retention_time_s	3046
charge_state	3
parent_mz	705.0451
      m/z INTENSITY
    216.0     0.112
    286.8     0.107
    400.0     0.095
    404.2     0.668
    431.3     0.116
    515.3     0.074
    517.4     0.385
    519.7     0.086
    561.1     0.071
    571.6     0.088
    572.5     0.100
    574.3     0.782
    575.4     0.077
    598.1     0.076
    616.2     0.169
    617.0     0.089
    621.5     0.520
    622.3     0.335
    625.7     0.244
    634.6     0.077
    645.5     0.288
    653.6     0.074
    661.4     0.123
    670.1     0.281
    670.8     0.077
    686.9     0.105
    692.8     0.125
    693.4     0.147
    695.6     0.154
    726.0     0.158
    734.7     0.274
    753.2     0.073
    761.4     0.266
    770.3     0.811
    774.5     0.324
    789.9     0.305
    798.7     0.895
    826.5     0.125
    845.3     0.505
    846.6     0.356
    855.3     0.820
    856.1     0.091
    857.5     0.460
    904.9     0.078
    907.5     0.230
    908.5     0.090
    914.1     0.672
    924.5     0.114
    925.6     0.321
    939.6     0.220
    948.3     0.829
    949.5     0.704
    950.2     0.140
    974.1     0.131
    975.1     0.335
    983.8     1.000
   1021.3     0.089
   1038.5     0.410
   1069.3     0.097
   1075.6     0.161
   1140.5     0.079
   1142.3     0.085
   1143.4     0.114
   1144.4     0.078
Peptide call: NTAIDTPIVITEAEAGLWAK (very high)
PTMs: none
Precursor error: +1.5 ppm
Matched intensity: 69%
Bond coverage: 16 of 19
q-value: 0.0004
Protein's organism: Anaerotignum neopropionicum
Annotation:
mz,ion
216.0,b2
404.2,y3
515.3,b5
517.4,y4
519.7,b10++
574.3,y5
575.4,y5 13C
616.2,b6
617.0,b6 13C
645.5,y6
661.4,b13-H2O++
670.8,b13++
726.0,b14-H2O++
761.4,b15-H2O++
770.3,b15++
774.5,y7
789.9,b16-H2O++
798.7,b16++
826.5,b8
845.3,y8
855.3,b17++
857.5,y16++
904.9,y17-H2O++
907.5,b9-H2O
914.1,y17++
925.6,b9
939.6,b18-H2O++
948.3,b18++
975.1,b19-H2O++
983.8,b19++
1038.5,b10
1075.6,y10

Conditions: Species listed for the study: Acetobacterium wieringae and Anaerotignum neopropionicum DSM 3847. Sample conditions: strain: Acetobacterium wieringae strain JM + Anaerotignum neopropionicum DSM 3847; material: cell pellet; treatment: carbon monoxide with 20 mM acetate; medium: basal medium with 1 mM formate, 0.1 g/L yeast extract, 20 mM acetate, CO/N2/CO2 (50:30:20) headspace; time: day 15; extract: SDS lysate, in-gel trypsin digest; fraction: gel slice 1. Proteins were cut into peptides with trypsin. For these measurements the instrument was LTQ Orbitrap and fragmentation was done by CID. The fragment scans are low resolution (about ±0.5 m/z).